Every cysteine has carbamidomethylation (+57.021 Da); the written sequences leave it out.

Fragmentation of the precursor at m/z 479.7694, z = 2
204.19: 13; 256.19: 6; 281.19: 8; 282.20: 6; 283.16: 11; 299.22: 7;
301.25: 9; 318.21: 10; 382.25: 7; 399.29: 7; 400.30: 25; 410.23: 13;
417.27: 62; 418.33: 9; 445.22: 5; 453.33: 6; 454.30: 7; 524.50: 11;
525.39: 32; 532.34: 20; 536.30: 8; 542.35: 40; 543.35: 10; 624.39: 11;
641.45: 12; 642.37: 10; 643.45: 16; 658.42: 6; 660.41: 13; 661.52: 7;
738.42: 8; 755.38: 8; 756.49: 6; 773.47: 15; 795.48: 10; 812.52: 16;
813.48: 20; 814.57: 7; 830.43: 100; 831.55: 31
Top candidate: KGIQDVNGK [confident, 99%]
Modified residues: none
Share of listed intensity explained: 85%
Observed mass: 957.524 Da
Peak annotations:
ion	m/z
y2	204.19
b3-H2O	281.19
b3	299.22
y3-NH3	301.25
y3	318.21
y4-NH3	400.30
b4-NH3	410.23
y4	417.27
y4 M+1	418.33
b5-NH3	525.39
y5	532.34
b5	542.35
b5 M+1	543.35
b6-NH3	624.39
b6	641.45
y6-NH3	643.45
y6	660.41
y6 M+1	661.52
b7-NH3	738.42
b7	755.38
y7	773.47
b8-NH3	795.48
b8	812.52
y8-NH3	813.48
y8-NH3 M+1	814.57
y8	830.43
y8 M+1	831.55

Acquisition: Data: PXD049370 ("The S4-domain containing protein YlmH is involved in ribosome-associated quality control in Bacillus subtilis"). The biological material was derived from Bacillus subtilis subsp. subtilis str. 168. The protease here was trypsin. The experiment used Q Exactive Plus as its mass spectrometer. MS2 resolution: low (0.5 m/z tolerance).